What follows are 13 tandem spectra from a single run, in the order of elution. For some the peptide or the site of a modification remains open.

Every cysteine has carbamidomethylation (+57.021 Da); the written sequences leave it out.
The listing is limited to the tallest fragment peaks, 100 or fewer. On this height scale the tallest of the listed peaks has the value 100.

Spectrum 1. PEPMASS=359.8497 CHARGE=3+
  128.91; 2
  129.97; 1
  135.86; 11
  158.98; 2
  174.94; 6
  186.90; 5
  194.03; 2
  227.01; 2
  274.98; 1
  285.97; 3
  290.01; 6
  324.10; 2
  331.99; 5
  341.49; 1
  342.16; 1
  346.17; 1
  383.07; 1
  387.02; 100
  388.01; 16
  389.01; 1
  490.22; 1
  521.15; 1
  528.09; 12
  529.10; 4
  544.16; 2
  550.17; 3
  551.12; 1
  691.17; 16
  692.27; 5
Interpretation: (pyro)-QSSTIAKM(ox)GR
ID confidence: 50%
Ions assigned: 174.94 y1, 290.01 y5²⁺, 387.02 b4, 388.01 b4 isotope, 691.17 y6, 692.27 y6 isotope

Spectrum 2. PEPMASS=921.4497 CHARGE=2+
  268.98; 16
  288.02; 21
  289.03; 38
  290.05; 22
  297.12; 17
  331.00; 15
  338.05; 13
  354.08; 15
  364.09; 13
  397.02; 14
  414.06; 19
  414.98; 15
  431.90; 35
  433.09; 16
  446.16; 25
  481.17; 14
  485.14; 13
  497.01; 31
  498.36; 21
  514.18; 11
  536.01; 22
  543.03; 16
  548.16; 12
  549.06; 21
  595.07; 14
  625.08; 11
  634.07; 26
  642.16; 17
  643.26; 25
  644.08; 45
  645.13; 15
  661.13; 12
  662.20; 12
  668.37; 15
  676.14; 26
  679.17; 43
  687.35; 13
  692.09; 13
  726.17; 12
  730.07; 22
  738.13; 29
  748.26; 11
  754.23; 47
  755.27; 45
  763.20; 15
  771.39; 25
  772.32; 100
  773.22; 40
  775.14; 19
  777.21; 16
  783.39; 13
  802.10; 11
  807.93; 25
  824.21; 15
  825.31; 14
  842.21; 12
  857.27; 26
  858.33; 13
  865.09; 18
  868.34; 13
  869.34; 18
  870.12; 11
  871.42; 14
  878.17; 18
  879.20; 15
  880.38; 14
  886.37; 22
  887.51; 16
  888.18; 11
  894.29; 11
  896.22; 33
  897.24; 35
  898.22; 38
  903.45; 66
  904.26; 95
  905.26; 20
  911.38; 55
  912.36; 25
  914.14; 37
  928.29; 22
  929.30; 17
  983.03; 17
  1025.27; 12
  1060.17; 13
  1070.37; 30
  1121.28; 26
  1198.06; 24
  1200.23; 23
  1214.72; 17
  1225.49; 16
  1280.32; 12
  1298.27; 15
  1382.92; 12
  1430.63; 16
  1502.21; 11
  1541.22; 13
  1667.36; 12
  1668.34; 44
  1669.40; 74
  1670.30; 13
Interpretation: ALSTCEHDRQVLQER
ID confidence: 99%
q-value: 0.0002; Taxon: Mus musculus
Ions assigned: 414.06 y3-H2O, 431.90 y3, 634.07 a6, 644.08 y5 or b6-H2O, 772.32 y6, 773.22 y6 isotope, 896.22 b8-H2O, 914.14 b8, 928.29 y7, 929.30 y7 isotope, 1070.37 b9, 1280.32 b11-NH3

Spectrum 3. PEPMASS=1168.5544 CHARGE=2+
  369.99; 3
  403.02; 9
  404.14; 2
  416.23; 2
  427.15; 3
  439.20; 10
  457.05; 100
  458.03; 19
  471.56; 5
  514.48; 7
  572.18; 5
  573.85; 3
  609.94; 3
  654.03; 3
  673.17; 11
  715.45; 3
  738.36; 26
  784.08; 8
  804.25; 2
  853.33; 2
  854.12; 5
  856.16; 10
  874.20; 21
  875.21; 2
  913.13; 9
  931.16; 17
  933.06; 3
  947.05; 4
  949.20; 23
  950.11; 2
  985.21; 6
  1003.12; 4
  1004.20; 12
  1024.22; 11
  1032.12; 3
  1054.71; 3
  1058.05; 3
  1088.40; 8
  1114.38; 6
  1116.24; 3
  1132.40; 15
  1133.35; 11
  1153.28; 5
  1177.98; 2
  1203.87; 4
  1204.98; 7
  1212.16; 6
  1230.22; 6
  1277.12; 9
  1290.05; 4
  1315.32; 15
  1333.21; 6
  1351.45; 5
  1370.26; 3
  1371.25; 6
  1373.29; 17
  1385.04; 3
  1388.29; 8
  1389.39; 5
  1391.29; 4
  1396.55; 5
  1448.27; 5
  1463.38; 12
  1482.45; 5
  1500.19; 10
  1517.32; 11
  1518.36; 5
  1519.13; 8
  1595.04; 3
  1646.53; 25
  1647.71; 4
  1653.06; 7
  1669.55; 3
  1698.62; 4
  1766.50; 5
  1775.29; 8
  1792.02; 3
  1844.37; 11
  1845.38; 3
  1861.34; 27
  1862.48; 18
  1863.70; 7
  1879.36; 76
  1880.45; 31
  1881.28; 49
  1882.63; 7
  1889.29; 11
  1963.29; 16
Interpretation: NLGFGGGSEEKKEEGGTSDPAAAK
ID confidence: 90%
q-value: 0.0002; Taxon: Mus musculus
Ions assigned: 439.20 y5-H2O, 457.05 y5, 458.03 y5 isotope, 572.18 y6, 673.17 b8-NH3, 856.16 y10-H2O, 874.20 y10, 875.21 y10 isotope, 931.16 b10-NH3, 985.21 y11-H2O, 1003.12 y11, 1024.22 b21²⁺, 1114.38 y12-H2O, 1132.40 y12, 1133.35 y12 isotope, 1315.32 b13-H2O, 1388.29 y14, 1389.39 y14 isotope, 1517.32 y15, 1518.36 y15 isotope, 1646.53 y16, 1647.71 y16 isotope, 1879.36 b19, 1880.45 b19 isotope

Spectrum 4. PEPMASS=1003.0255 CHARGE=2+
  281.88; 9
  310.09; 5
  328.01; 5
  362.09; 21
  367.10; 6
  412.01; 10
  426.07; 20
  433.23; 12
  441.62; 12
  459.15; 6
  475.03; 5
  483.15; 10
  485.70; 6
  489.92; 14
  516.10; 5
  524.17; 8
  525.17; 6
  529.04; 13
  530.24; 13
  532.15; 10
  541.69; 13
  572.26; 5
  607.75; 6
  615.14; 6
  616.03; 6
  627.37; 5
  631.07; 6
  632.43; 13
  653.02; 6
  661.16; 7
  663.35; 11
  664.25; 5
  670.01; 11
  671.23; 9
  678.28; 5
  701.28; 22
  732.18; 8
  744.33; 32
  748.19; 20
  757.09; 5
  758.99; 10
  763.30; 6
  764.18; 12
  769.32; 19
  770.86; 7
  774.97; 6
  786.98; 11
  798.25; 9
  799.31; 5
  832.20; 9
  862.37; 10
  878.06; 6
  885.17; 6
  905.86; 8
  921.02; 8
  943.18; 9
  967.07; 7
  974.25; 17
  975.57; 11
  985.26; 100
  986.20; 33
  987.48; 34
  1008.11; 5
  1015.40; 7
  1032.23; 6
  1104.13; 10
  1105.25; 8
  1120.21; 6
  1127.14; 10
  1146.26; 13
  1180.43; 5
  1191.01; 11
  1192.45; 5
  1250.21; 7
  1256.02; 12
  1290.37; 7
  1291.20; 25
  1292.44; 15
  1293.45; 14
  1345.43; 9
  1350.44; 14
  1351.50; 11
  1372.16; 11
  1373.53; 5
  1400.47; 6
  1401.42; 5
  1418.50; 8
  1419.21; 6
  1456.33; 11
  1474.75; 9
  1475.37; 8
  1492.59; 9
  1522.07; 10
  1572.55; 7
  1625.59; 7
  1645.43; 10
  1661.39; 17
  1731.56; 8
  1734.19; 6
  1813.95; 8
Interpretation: ETKEVQTSELKAEVASQK
ID confidence: 99%
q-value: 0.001; Taxon: Mus musculus
Ions assigned: 362.09 y3, 433.23 y4, 532.15 y5, 661.16 y6, 786.98 b14²⁺, 798.25 b7-H2O, 1015.40 b9-NH3

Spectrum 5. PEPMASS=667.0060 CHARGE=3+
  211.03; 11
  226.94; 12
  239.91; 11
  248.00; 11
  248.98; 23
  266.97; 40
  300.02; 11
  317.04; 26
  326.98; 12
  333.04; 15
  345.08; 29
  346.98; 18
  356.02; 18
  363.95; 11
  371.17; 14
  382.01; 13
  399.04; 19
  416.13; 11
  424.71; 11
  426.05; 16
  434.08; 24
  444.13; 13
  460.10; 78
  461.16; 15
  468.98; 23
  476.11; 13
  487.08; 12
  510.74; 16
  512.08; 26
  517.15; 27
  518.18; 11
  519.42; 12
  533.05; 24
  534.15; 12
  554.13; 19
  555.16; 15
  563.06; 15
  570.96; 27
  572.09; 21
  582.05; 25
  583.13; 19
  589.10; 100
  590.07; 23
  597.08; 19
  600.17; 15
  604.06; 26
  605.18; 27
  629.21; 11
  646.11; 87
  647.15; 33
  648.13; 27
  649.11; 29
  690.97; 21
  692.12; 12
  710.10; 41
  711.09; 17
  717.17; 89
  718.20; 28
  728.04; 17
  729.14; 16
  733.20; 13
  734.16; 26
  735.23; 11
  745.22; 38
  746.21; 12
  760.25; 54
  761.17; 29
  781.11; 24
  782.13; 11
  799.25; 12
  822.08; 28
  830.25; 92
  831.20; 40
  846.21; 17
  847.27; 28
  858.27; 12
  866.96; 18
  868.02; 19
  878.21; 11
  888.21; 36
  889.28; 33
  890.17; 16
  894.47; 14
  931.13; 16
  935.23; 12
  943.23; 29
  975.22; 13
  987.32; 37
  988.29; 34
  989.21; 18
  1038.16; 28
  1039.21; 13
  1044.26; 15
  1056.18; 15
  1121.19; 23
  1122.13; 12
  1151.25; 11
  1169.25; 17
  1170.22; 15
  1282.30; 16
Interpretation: HEDTNLASSTIIKEGIDR
ID confidence: 99%
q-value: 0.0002; Taxon: Mus musculus
Ions assigned: 266.97 b2, 363.95 b3-H2O, 382.01 b3, 460.10 y4, 461.16 y4 isotope, 589.10 y5, 590.07 y5 isotope, 597.08 b5, 710.10 b6, 711.09 b6 isotope, 717.17 y6, 718.20 y6 isotope, 781.11 b7, 782.13 b7 isotope, 830.25 y7, 831.20 y7 isotope, 866.96 y16²⁺, 943.23 y8, 1056.18 b10

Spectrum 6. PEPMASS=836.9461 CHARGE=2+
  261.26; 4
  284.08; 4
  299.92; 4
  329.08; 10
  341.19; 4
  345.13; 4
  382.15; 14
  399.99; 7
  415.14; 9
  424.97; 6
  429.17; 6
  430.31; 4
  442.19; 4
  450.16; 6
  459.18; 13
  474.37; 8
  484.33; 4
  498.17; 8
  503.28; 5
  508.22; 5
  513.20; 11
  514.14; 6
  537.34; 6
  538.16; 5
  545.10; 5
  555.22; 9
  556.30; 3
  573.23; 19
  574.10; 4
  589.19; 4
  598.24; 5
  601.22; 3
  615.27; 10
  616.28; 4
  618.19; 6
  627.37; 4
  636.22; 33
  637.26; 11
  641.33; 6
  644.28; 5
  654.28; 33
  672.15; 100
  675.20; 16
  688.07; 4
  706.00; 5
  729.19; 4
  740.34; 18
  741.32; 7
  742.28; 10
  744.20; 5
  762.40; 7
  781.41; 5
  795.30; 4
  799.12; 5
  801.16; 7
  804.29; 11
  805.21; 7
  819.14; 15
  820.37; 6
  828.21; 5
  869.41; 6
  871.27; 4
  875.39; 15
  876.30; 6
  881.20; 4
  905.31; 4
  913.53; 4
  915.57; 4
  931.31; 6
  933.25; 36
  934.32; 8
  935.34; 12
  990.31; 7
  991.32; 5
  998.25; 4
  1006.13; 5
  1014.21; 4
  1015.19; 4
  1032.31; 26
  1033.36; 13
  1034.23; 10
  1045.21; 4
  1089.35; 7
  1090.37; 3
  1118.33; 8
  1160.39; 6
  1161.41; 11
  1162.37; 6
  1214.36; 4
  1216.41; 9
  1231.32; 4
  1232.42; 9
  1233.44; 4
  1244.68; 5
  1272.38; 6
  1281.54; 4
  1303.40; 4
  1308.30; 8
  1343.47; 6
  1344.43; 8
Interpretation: LSGALAKVEESEGNLR
ID confidence: 99%
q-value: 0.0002; Taxon: Mus musculus
Ions assigned: 329.08 b4, 442.19 b5, 459.18 y4, 513.20 b6, 636.22 b13²⁺, 641.33 b7, 675.20 y6, 740.34 b8, 741.32 b8 isotope, 804.29 y7, 805.21 y7 isotope, 869.41 b9, 933.25 y8, 934.32 y8 isotope, 1032.31 y9, 1033.36 y9 isotope, 1160.39 y10

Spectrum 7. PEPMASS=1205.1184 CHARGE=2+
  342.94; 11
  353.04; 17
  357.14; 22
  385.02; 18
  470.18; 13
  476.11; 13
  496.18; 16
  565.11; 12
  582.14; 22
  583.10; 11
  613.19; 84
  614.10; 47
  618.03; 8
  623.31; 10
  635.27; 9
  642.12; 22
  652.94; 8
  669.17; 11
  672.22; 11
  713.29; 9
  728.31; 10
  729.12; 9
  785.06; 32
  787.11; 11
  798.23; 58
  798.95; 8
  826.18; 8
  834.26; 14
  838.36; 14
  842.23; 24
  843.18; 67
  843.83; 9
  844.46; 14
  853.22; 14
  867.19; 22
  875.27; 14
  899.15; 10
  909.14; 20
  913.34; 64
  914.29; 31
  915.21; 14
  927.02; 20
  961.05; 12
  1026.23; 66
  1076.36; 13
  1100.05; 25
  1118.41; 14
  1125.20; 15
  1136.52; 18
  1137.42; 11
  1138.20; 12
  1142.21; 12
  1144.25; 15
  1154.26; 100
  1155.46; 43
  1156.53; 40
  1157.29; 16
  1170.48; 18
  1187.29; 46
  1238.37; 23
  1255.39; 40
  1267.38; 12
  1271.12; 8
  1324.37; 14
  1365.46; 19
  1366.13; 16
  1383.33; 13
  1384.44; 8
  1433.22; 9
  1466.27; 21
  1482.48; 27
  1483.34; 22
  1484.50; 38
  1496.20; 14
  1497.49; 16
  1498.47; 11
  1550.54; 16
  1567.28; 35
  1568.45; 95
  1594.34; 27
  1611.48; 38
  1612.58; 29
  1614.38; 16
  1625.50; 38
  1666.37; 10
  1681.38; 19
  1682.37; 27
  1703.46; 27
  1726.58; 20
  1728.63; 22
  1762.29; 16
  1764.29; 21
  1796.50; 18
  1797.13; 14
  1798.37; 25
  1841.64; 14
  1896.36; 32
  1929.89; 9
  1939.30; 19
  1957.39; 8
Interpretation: LPKNETDESQIQLAGGDVELPR
ID confidence: 99%
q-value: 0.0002; Taxon: Mus musculus
Ions assigned: 385.02 y3, 565.11 b5-NH3, 582.14 b5, 583.10 b5 isotope, 613.19 y5, 728.31 y6, 785.06 y7, 798.23 b7, 842.23 y8, 899.15 a8, 909.14 b8-H2O, 913.34 y9, 914.29 y9 isotope, 927.02 b8, 1026.23 y10, 1100.05 y20²⁺, 1125.20 b10-NH3, 1142.21 b10, 1154.26 y11, 1155.46 y11 isotope, 1238.37 b11-NH3, 1255.39 b11, 1267.38 y12, 1365.46 b12-H2O, 1383.33 b12, 1384.44 b12 isotope, 1482.48 y14, 1483.34 y14 isotope, 1550.54 b14-NH3, 1611.48 y15, 1612.58 y15 isotope, 1726.58 y16, 1796.50 b17

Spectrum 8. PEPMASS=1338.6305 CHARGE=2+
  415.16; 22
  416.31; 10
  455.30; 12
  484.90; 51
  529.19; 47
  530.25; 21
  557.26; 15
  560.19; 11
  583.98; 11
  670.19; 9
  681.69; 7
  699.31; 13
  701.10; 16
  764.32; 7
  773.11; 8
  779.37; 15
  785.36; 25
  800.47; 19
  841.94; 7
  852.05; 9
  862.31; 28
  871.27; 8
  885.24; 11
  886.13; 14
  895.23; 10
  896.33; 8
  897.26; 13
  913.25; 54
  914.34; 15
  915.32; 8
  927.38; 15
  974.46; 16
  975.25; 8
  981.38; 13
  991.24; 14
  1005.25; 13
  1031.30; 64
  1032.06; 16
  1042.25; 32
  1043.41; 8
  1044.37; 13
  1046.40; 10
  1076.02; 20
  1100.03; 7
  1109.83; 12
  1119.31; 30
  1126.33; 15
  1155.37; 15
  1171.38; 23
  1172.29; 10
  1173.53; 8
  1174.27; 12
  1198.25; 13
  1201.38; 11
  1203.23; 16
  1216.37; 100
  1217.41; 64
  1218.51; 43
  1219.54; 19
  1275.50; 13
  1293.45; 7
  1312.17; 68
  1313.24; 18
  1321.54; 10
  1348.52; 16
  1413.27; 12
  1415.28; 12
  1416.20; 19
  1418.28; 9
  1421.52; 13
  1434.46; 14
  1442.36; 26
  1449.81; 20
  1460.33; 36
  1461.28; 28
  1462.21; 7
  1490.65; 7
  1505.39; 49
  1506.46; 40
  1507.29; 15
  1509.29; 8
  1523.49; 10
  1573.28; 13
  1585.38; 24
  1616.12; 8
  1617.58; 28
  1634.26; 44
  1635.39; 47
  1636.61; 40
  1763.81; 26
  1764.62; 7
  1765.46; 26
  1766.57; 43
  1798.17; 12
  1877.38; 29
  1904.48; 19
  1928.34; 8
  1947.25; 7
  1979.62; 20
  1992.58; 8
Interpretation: LMHMADTIEEGTMPKEMSDIIQR
ID confidence: 99%
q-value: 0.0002; Taxon: Mus musculus
Ions assigned: 529.19 y4, 530.25 y4 isotope, 583.98 b5, 699.31 b6, 779.37 b14²⁺, 862.31 y7, 885.24 a8, 895.23 b8-H2O, 896.33 b8-H2O isotope, 913.25 b8, 914.34 b8 isotope, 991.24 y8, 1042.25 b9, 1043.41 b9 isotope, 1119.31 y9, 1171.38 b10, 1172.29 b10 isotope, 1216.37 y10, 1217.41 y10 isotope, 1442.36 b13-H2O, 1460.33 b13, 1461.28 b13 isotope, 1505.39 y13, 1506.46 y13 isotope, 1617.58 y14-NH3, 1763.81 y15, 1764.62 y15 isotope

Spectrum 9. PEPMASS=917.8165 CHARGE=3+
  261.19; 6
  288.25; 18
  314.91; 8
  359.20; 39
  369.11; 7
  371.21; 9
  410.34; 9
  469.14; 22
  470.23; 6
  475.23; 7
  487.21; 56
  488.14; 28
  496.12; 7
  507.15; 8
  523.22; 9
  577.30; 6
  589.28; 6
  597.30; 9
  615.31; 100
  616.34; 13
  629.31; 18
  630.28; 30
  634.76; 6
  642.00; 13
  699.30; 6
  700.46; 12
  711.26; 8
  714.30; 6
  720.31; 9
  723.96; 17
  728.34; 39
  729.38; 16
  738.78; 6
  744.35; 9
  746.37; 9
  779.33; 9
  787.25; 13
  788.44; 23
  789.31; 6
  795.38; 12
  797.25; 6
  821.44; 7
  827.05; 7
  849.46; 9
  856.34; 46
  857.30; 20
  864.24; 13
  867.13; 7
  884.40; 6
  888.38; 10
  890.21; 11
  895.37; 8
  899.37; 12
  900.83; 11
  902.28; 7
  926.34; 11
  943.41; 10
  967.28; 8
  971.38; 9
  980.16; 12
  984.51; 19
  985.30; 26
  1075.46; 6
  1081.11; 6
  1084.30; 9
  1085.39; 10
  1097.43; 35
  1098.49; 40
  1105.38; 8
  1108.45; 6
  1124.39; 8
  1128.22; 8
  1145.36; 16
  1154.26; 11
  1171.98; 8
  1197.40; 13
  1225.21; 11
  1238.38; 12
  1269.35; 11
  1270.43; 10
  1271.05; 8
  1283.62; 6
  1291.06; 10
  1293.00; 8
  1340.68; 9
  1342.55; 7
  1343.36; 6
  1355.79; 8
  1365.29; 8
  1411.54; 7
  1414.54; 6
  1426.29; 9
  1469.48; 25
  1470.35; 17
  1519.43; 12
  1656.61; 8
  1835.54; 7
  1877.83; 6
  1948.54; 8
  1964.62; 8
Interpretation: GELASLELQRGDAEGQLQQLQQALR
ID confidence: 99%
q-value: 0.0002; Taxon: Mus musculus
Ions assigned: 288.25 y2, 359.20 y3, 371.21 b4, 469.14 y4-H2O, 487.21 y4, 597.30 y5-H2O, 615.31 y5, 616.34 y5 isotope, 642.00 y11²⁺, 700.46 b7, 711.26 y6-NH3, 728.34 y6, 729.38 y6 isotope, 795.38 b8-H2O, 856.34 y7, 857.30 y7 isotope, 884.40 b17²⁺, 984.51 y8, 1097.43 y9 or b10, 1197.40 b22²⁺, 1283.62 y23²⁺, 1340.68 b13, 1411.54 y12, 1469.48 b14, 1470.35 b14 isotope, 1877.83 b18-H2O

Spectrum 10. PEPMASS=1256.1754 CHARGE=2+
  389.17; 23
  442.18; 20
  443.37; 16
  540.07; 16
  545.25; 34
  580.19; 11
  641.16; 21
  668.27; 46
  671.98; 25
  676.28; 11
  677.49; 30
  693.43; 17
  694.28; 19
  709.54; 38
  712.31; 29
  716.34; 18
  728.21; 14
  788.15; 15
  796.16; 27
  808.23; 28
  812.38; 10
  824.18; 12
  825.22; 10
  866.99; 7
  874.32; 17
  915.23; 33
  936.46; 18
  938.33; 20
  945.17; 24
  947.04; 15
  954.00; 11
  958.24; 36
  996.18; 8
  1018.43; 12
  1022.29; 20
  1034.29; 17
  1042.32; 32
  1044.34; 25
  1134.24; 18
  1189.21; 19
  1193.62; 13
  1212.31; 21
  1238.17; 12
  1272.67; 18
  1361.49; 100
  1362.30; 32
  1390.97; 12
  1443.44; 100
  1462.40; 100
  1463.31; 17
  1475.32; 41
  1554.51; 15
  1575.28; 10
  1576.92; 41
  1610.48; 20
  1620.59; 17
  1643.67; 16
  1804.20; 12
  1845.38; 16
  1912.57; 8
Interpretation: DKVVPVADIITPNQFEAELLSGR
ID confidence: 90%
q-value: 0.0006; Taxon: Mus musculus
Ions assigned: 442.18 b4, 545.25 y5, 671.98 y12-H2O²⁺, 709.54 b7, 728.21 y7-NH3, 788.15 y14²⁺, 824.18 b8, 874.32 y8

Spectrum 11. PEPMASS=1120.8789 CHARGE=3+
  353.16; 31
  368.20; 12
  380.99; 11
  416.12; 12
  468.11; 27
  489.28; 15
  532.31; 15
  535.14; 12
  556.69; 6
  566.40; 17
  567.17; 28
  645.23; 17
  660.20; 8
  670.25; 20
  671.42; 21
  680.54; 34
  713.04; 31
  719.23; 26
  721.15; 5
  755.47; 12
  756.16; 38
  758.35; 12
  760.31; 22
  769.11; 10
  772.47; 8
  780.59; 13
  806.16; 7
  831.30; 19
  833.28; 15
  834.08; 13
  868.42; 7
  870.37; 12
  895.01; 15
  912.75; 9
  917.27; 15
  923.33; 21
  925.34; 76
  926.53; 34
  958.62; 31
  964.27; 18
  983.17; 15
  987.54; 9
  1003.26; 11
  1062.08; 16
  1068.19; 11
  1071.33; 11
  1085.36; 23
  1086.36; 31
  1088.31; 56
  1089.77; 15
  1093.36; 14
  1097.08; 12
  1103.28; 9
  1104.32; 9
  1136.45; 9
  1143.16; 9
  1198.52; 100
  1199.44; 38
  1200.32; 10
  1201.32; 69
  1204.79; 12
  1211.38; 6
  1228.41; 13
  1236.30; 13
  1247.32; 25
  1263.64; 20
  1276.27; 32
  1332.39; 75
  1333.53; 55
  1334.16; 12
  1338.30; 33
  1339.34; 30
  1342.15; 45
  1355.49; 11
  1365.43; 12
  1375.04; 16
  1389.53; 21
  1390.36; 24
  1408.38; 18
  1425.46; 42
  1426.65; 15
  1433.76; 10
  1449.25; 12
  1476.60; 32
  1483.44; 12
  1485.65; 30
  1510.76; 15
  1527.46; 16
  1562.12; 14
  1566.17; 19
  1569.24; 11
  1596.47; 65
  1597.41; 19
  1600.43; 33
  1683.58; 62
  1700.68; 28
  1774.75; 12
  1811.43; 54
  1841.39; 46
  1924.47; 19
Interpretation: LFDLRADQELMTYSHDNIICGITSVSFSK
ID confidence: 99%
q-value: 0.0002; Taxon: Mus musculus
Ions assigned: 380.99 y3, 416.12 b7²⁺, 468.11 y4, 567.17 y5, 645.23 b5, 758.35 y20³⁺, 831.30 b7, 833.28 b14-H2O²⁺, 868.42 y8, 925.34 y9, 926.53 y9 isotope, 964.27 y17²⁺, 1068.19 y10-NH3, 1071.33 b9-NH3 or y19-H2O²⁺, 1085.36 y10, 1088.31 b9, 1198.52 y11, 1199.44 y11 isotope, 1201.32 b10 or y21²⁺, 1247.32 b21²⁺, 1332.39 b11, 1333.53 b11 isotope, 1425.46 y13, 1426.65 y13 isotope, 1596.47 b13, 1597.41 b13 isotope, 1683.58 b14

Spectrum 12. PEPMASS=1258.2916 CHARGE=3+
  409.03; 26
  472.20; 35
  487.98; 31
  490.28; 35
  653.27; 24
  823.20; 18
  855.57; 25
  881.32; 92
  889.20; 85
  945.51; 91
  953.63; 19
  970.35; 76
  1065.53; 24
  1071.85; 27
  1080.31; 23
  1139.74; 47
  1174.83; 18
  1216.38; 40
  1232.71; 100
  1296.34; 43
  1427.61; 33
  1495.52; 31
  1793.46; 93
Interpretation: VTTIVVNIYEDGVRGCDALNSSLACLAVEYPM(ox)VK
ID confidence: 60%
Ions assigned: 472.20 y4-H2O, 490.28 y4, 653.27 y5, 881.32 y7, 889.20 b16²⁺, 1065.53 y9, 1296.34 y11

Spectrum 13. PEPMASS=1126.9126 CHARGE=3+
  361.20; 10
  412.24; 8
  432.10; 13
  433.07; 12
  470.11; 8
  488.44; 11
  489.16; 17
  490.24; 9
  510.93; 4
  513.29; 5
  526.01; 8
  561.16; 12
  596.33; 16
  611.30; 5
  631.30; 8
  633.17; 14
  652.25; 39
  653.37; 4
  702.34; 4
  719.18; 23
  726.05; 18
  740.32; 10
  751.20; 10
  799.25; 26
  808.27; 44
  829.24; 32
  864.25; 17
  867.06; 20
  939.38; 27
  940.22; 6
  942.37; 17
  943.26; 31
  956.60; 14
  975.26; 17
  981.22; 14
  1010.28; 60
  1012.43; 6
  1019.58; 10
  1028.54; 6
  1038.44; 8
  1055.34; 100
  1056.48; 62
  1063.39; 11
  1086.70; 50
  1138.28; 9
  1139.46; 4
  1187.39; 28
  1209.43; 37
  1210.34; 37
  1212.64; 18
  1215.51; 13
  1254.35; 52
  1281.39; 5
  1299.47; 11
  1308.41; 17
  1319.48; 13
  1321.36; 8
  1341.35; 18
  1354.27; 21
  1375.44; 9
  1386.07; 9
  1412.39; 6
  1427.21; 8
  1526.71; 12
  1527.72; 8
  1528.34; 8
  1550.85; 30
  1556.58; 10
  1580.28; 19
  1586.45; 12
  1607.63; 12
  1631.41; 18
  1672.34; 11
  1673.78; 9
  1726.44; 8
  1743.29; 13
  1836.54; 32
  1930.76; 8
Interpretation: LAKDSNTVLLPSNPSDVTSMVAQAMGVYGALTK
ID confidence: 99%
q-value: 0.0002; Taxon: Mus musculus
Ions assigned: 361.20 y3, 432.10 y4, 470.11 y9²⁺, 489.16 y5, 652.25 y6, 653.37 y6 isotope, 702.34 a7, 726.05 b14²⁺, 751.20 y7, 808.27 y8, 829.24 b8, 864.25 y17²⁺, 939.38 y9, 940.22 y9 isotope, 942.37 b9, 1010.28 y10, 1038.44 b10-NH3, 1055.34 b10, 1056.48 b10 isotope, 1138.28 y11, 1139.46 y11 isotope, 1209.43 y12, 1308.41 y13, 1375.44 y27²⁺, 1526.71 y15, 1527.72 y15 isotope, 1607.63 b32-H2O²⁺

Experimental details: Derived from Mus musculus. Peptides were produced with trypsin as the protease. Instrument for these spectra: LTQ Orbitrap Velos. Fragment tolerance: 0.5 m/z.